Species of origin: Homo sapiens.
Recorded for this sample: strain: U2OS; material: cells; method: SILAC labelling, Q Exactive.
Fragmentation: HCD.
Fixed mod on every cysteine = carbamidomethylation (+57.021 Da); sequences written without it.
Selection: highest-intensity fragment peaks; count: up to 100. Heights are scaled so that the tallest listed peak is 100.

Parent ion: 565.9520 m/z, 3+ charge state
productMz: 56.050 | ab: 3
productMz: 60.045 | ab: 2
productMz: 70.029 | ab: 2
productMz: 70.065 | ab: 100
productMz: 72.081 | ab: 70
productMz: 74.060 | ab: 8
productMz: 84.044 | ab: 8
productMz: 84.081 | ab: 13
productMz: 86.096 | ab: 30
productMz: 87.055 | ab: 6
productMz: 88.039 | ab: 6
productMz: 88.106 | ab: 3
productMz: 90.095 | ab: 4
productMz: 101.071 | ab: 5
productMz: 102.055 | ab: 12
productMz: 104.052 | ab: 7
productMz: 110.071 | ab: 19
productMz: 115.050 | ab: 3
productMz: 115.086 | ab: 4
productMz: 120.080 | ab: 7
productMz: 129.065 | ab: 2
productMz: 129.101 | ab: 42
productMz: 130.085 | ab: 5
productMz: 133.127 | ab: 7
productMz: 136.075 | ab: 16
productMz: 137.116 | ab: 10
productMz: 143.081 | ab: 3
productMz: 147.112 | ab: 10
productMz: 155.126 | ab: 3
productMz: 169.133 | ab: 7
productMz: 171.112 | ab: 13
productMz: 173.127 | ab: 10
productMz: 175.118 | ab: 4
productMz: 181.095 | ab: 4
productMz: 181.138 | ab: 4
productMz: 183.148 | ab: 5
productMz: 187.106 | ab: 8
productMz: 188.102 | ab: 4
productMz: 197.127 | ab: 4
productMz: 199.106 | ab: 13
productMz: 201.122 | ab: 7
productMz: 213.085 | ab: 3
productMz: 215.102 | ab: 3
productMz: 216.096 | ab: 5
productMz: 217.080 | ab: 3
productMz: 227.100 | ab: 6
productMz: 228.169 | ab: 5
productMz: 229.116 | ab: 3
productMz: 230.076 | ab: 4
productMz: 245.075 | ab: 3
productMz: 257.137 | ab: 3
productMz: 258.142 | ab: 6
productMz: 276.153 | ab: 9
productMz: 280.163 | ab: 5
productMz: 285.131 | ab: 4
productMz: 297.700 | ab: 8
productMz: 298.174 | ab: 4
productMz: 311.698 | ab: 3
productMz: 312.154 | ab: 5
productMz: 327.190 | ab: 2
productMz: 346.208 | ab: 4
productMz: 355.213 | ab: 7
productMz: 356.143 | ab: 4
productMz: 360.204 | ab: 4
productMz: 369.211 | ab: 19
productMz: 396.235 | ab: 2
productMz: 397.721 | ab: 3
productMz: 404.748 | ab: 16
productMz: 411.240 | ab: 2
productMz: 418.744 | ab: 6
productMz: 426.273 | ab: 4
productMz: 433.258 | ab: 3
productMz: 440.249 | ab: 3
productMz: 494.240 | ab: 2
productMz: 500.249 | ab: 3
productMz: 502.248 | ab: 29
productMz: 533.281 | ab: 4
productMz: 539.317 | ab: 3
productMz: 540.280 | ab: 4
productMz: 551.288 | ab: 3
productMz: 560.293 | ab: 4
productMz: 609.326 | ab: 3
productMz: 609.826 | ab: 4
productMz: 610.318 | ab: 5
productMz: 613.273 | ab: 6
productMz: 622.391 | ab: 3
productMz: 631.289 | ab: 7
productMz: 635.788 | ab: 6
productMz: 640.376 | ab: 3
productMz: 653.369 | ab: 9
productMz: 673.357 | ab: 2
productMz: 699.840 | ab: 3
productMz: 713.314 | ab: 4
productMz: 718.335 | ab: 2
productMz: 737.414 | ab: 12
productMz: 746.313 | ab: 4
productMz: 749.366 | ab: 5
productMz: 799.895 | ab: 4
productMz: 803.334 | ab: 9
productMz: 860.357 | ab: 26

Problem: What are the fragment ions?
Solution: y1 +K (147.112), y1++ (74.060), y2 +E (276.153), y4 +PE (502.248), y5 +E (631.289), y6 +D (746.313), y7 +G (803.334), y8 +G (860.357), y12++ (635.788), y13++ +K (699.840), y14++ +V (749.366), y15++ +T (799.895), b2 +PT (199.106), b3 +V (298.174), b4 +K (426.273), b6 +PV (622.391), b6++ (311.698), b7 +D (737.414), b7++ (369.211), b8++ +V (418.744), b11++ +GGD (533.281), y1-H2O (129.101), y1-NH3 (130.085), y2-H2O (258.142), y5-H2O (613.273), b2-H2O (181.095), b3-H2O (280.163), b7-H2O++ (360.204), a2 (171.112), GG-CO internal (87.055), GG internal (115.050), PV-CO internal (169.133), TV-CO internal (173.127), VD-CO internal (187.106), PV internal (197.127), TV internal (201.122), VD internal (215.102), DE-CO internal (217.080), EP internal (227.100), VK internal (228.169), GGD internal (230.076), DE internal (245.075), PVD internal (312.154), EPE internal (356.143), KPVD internal (440.249), immonium P (70.065), immonium V (72.081), immonium E-H2O (84.044), immonium K-NH3 (84.081), immonium D (88.039), immonium E (102.055)

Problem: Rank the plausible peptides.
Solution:
1) PTVKPVDVGGDEPEEK: 99%

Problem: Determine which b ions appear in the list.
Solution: b2, b3, b4, b6, b7, b8 and b11.